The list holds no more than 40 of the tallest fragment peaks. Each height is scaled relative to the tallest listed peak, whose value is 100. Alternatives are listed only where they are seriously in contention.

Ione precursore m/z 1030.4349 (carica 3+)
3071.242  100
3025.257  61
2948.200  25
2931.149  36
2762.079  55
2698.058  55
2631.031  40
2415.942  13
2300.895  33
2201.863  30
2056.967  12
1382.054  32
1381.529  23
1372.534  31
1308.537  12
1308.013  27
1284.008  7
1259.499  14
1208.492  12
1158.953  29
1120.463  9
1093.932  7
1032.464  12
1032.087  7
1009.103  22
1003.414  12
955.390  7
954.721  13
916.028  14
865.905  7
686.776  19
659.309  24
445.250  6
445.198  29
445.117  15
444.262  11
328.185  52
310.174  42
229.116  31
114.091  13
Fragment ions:
m/z 114.091: a1
m/z 229.116: b2
m/z 310.174: b3-H2O
m/z 328.185: b3
m/z 659.309: y5
m/z 686.776: y11++
m/z 1120.463: y9
m/z 1158.953: y19++
m/z 1208.492: y20++
m/z 1372.534: y11
m/z 1381.529: y23++
m/z 2201.863: y18
m/z 2415.942: y20
m/z 2631.031: y22
m/z 2762.079: y23
m/z 2931.149: y25-NH3
m/z 2948.200: y25
Candidate: [Acetyl]-VSVMNTVDTSHEDM[Oxidation]IHDAQM[Oxidation]DYYGTR
Estimated probability: 90%
Formula: C127H193N35O49S3; Monoisotopic mass: 3088.2849 Da; Cleavages seen: 10 of 25; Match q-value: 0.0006; Protein: Protein SEC13 homolog (Sec13, Q9D1M0); Protein's organism: Mus musculus; Neutral mass: 3088.283 Da

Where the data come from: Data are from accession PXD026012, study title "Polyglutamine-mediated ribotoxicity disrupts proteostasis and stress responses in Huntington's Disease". The study's record names Homo sapiens and Mus musculus. Sample details: method: HCD, Orbitrap MS/MS peak list (MaxQuant). Protease used: trypsin. The software merged each recognised isotope cluster into one peak at charge 1.